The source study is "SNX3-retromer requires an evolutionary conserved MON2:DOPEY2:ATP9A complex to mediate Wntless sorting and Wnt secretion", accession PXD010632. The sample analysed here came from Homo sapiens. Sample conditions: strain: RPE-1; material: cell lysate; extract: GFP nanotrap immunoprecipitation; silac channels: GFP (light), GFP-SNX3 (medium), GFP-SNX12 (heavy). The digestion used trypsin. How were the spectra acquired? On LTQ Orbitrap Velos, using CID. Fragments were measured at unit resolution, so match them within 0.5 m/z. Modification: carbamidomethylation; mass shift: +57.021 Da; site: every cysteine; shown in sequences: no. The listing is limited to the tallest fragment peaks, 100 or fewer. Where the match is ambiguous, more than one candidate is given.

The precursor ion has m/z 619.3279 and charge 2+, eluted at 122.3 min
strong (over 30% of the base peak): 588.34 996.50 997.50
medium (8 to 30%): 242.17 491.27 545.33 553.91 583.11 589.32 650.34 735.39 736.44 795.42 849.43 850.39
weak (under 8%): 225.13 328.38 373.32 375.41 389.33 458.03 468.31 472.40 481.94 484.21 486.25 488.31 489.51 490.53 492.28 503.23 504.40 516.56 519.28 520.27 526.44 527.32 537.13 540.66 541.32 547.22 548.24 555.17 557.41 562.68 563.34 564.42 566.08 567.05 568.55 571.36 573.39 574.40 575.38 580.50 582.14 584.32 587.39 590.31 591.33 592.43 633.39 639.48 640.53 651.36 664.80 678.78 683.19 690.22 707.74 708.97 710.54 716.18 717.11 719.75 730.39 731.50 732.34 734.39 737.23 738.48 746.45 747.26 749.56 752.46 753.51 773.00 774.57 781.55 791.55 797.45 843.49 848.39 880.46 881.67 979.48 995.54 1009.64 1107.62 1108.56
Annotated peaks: y_3+ at 491.27, y_4+ at 588.34, y_5+ at 735.39, y_6+ at 849.43, y_7+ at 996.50, b_2+ at 242.17, b_4+ at 503.23, b_5+ at 650.34, y_7-NH3+ at 979.48, b_2-NH3+ at 225.13, b_4-NH3+ at 486.25, b_5-NH3+ at 633.39, b_6-NH3+ at 730.39, y_3+ iso1 at 492.28, y_4+ iso1 at 589.32, y_5+ iso1 at 736.44, y_6+ iso1 at 850.39, y_7+ iso1 at 997.50
What it could be:
  IQFNFPYFR[+6.0201]: confident
Mods: a heavy SILAC label on R9 | Molecular formula: C56[13C]6H82N14O13 | Monoisotopic mass: 1236.6387 Da | Precursor mass error: +2.1 ppm | Backbone bonds with an ion: 5 of 8 | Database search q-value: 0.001 | Organism: Homo sapiens